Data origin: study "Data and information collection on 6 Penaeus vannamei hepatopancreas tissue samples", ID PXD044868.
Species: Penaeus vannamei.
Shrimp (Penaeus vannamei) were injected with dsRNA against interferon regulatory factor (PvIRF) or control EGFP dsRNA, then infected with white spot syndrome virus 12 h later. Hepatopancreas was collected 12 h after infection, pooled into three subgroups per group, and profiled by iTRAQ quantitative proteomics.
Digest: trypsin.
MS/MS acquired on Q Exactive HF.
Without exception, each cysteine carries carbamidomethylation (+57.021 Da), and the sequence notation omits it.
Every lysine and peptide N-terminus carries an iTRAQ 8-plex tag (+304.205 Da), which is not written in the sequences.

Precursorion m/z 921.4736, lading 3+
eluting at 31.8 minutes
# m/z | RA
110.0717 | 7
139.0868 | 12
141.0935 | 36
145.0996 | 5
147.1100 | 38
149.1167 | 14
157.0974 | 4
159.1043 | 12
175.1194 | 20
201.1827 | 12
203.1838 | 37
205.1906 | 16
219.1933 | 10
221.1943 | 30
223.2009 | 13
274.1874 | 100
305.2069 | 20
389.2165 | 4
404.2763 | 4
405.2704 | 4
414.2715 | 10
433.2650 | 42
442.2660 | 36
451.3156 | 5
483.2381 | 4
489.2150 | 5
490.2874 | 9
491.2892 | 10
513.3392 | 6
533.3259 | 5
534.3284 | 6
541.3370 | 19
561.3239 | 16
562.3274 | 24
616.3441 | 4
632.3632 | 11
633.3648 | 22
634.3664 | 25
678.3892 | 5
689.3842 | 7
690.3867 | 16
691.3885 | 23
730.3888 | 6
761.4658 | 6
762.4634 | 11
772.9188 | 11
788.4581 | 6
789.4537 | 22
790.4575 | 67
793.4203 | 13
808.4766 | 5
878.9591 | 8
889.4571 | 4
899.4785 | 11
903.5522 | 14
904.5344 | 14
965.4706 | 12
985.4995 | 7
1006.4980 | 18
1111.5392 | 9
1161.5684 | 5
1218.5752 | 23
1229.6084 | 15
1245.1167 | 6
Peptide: HVHDGDFKPDFENQVDVR 0.99
Error: -1.6 ppm
Matched intensity: 34%
Cleavages seen: 12 of 17
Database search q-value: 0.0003
Source protein: Putative basement membrane-specific heparan sulfate proteoglycan core protein-like (C7M84_024879, A0A423TZT5)
Taxon: Penaeus vannamei
Measured neutral mass: 2761.399 Da
Assignments: H immonium 110.0717, y1 175.1194, y2 274.1874, y3 389.2165, a1 414.2715, b1 442.2660, b6++ 483.2381, a2 513.3392, b2 541.3370, y5 616.3441, b3 678.3892, y6 730.3888, b8++ 772.9188, b4 793.4203, b10++ 878.9591, y12++ 899.4785, b6 965.4706, y14++ 985.4995, y8 1006.4980, y16++ 1111.5392, y10 1218.5752, b16++ 1245.1167